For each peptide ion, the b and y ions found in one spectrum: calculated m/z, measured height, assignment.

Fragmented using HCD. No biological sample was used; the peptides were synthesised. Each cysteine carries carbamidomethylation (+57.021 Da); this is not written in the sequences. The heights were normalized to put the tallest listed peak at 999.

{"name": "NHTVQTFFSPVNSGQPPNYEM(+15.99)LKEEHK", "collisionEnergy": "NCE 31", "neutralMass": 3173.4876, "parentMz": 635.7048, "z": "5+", "mz": [147.113,207.111,252.109,284.172,290.646,341.169,353.157,413.214,414.704,452.225,478.562,488.238,510.913,531.754,542.257,580.280,580.284,611.792,629.814,668.814,681.331,705.005,717.340,734.016,765.867,822.892,828.400,901.923,958.944,975.468,1062.500,1530.726,1530.730], "intensity": [147,75,109,123,54,91,91,70,22,159,37,31,419,39,104,203,203,49,33,59,338,125,299,41,999,70,169,63,79,77,63,35,35], "label": ["y1","y3 2+","b2","y2","b5 2+","b6 2+","b3","y3","b7 2+","b4","y11 3+","b8 2+","y12 3+","b9 2+","y4","b10 2+","b5","y9 2+","b11 2+","y10 2+","b6","y18 3+","y11 2+","y19 3+","y12 2+","b15 2+","b7","y15 2+","y16 2+","b8","b9","y12","y26 2+"]}

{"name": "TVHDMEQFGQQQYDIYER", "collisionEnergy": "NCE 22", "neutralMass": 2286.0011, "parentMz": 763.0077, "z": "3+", "mz": [175.119,201.123,304.162,467.225,494.713,523.224,557.762,580.309,584.250,587.253,621.791,650.302,651.283,695.336,713.292,715.312,723.836,841.351,854.357,858.399,910.899,986.458,988.419,1043.950,1045.441,1114.516,1173.499,1299.596], "intensity": [141,99,181,480,198,184,153,185,73,249,96,75,565,667,197,649,259,566,101,999,142,704,550,133,275,452,362,86], "label": ["y1","b2","y2","y3","b8 2+","b9 2+","y8 2+","y4","b5","b10 2+","y9 2+","y10 2+","b11 2+","y5","b6","b12 2+","y11 2+","b7","b14 2+","y6","b15 2+","y7","b8","y16 2+","b9","y8","b10","y10"]}

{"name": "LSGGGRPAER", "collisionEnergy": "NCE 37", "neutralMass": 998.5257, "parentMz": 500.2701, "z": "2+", "mz": [175.119,201.123,400.212,443.728,472.251,528.289,825.421,886.449], "intensity": [999,143,182,295,549,154,354,79], "label": ["y1","b2","y8 2+","y9 2+","y4","b6","b9","y9"]}

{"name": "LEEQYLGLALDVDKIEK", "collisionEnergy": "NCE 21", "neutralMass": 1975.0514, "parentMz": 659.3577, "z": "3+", "mz": [147.113,243.134,372.177,480.274,500.235,515.793,600.845,657.387,663.298,738.919,794.417,802.948,846.457,867.470,931.991], "intensity": [55,457,66,29,20,43,125,120,26,181,50,201,45,999,176], "label": ["y1","b2","b3","y8 2+","b4","y9 2+","y11 2+","y12 2+","b5","y13 2+","b14 2+","y14 2+","y7","y15 2+","y16 2+"]}

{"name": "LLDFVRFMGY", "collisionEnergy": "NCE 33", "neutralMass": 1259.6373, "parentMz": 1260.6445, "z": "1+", "mz": [227.175,342.202,370.143,489.271,588.339,673.313,744.440,772.381,891.509,919.449,1022.549,1034.476,1079.571,1147.560], "intensity": [35,199,10,103,60,53,199,50,38,999,47,82,64,21], "label": ["b2","b3","y3","b4","b5","y5","b6","y6","b7","y7","b8","y8","b9","y9"]}

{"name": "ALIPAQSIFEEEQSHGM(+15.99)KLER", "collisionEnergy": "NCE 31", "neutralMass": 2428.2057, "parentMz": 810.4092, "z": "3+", "mz": [175.119,185.128,298.213,304.162,417.246,443.732,487.248,545.341,551.277,615.798,680.320,692.376,744.841,749.397,818.375,874.917,886.456,918.433,942.943,973.488,982.463,1017.981,1066.507,1101.547,1230.590,1359.632,1488.675,1635.743,1835.859], "intensity": [428,999,134,107,114,39,31,108,28,54,115,52,128,265,450,170,377,415,72,191,227,275,827,109,121,79,74,109,23], "label": ["y1","b2","b3","y2","y3","y7 2+","y8 2+","y4","y9 2+","y10 2+","y11 2+","y5","y12 2+","y6","y13 2+","y14 2+","y7","y15 2+","b17 2+","y8","y16 2+","y17 2+","y18 2+","y9","y10","y11","y12","y13","y15"]}

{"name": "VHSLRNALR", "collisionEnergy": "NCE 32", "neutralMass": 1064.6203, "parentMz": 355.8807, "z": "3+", "mz": [175.119,237.135,288.203,315.196,324.167,359.240,371.738,415.254,473.283,483.783], "intensity": [418,123,44,33,9,56,120,999,158,326], "label": ["y1","b2","y2","y5 2+","b3","y3","y6 2+","y7 2+","y4","y8 2+"]}

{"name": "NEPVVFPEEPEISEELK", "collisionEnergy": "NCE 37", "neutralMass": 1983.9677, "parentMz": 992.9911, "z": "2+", "mz": [147.113,244.093,260.197,341.146,389.239,440.214,539.282,605.314,718.398,847.441,944.494,1073.536,1299.631,1446.700], "intensity": [137,661,159,579,106,225,152,322,315,74,999,119,639,174], "label": ["y1","b2","y2","b3","y3","b4","b5","y5","y6","y7","y8","y9","y11","y12"]}

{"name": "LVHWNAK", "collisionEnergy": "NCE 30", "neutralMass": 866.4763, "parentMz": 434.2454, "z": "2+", "mz": [147.113,213.160,218.150,328.169,332.193,350.219,377.703,518.272,650.341,655.331,721.378,754.399], "intensity": [265,71,53,999,123,141,221,372,24,504,37,85], "label": ["y1","b2","y2","y5 2+","y3","b3","y6 2+","y4","b5","y5","b6","y6"]}